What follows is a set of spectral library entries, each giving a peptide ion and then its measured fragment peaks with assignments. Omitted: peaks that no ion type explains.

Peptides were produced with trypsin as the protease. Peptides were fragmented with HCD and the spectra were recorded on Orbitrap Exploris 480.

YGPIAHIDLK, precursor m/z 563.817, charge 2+
peak_mz=127.085 | RelativeIntensity=10 | ann=internal GP-28
peak_mz=129.101 | RelativeIntensity=36 | ann=y1-18
peak_mz=130.085 | RelativeIntensity=23 | ann=y1-17
peak_mz=136.074 | RelativeIntensity=100 | ann=imm(Y)
peak_mz=147.111 | RelativeIntensity=47 | ann=y1
peak_mz=155.079 | RelativeIntensity=14 | ann=internal GP
peak_mz=183.147 | RelativeIntensity=49 | ann=internal PI-28
peak_mz=193.094 | RelativeIntensity=14 | ann=a2
peak_mz=209.101 | RelativeIntensity=9 | ann=internal AH
peak_mz=211.141 | RelativeIntensity=10 | ann=internal PI
peak_mz=221.089 | RelativeIntensity=12 | ann=b2
peak_mz=260.194 | RelativeIntensity=72 | ann=y2
peak_mz=318.141 | RelativeIntensity=7 | ann=b3
peak_mz=322.183 | RelativeIntensity=8 | ann=internal IAH
peak_mz=366.173 | RelativeIntensity=15 | ann=internal HID
peak_mz=375.219 | RelativeIntensity=14 | ann=y3
peak_mz=419.235 | RelativeIntensity=6 | ann=internal PIAH
peak_mz=437.207 | RelativeIntensity=19 | ann=internal AHID
peak_mz=453.769 | RelativeIntensity=27 | ann=y8(2+)
peak_mz=482.278 | RelativeIntensity=23 | ann=y9(2+)
peak_mz=488.299 | RelativeIntensity=13 | ann=y4
peak_mz=625.357 | RelativeIntensity=29 | ann=y5
peak_mz=647.344 | RelativeIntensity=30 | ann=internal PIAHID
peak_mz=696.394 | RelativeIntensity=61 | ann=y6
peak_mz=809.479 | RelativeIntensity=23 | ann=y7
peak_mz=867.426 | RelativeIntensity=15 | ann=b8
peak_mz=906.529 | RelativeIntensity=18 | ann=y8
peak_mz=963.553 | RelativeIntensity=17 | ann=y9
ID confidence: very high

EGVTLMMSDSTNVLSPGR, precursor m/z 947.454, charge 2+
peak_mz=175.117 | RelativeIntensity=10 | ann=y1
peak_mz=187.070 | RelativeIntensity=23 | ann=b2
peak_mz=187.141 | RelativeIntensity=10 | ann=internal TL-28
peak_mz=215.137 | RelativeIntensity=14 | ann=internal TL
peak_mz=258.141 | RelativeIntensity=9 | ann=a3
peak_mz=286.136 | RelativeIntensity=12 | ann=b3
peak_mz=329.190 | RelativeIntensity=55 | ann=y3
peak_mz=346.175 | RelativeIntensity=6 | ann=internal TLM
peak_mz=369.172 | RelativeIntensity=42 | ann=b4-18
peak_mz=387.182 | RelativeIntensity=13 | ann=b4
peak_mz=416.220 | RelativeIntensity=57 | ann=y4
peak_mz=472.271 | RelativeIntensity=11 | ann=a5
peak_mz=482.255 | RelativeIntensity=27 | ann=b5-18
peak_mz=500.265 | RelativeIntensity=14 | ann=b5
peak_mz=529.304 | RelativeIntensity=32 | ann=y5
peak_mz=613.294 | RelativeIntensity=11 | ann=b6-18
peak_mz=628.364 | RelativeIntensity=7 | ann=y6
peak_mz=631.301 | RelativeIntensity=7 | ann=b6
peak_mz=742.417 | RelativeIntensity=11 | ann=y7
peak_mz=843.459 | RelativeIntensity=8 | ann=y8
peak_mz=930.493 | RelativeIntensity=39 | ann=y9
peak_mz=1045.518 | RelativeIntensity=30 | ann=y10
peak_mz=1132.547 | RelativeIntensity=84 | ann=y11
peak_mz=1263.585 | RelativeIntensity=100 | ann=y12
peak_mz=1394.622 | RelativeIntensity=88 | ann=y13
peak_mz=1507.717 | RelativeIntensity=19 | ann=y14
peak_mz=1608.759 | RelativeIntensity=11 | ann=y15
ID confidence: very high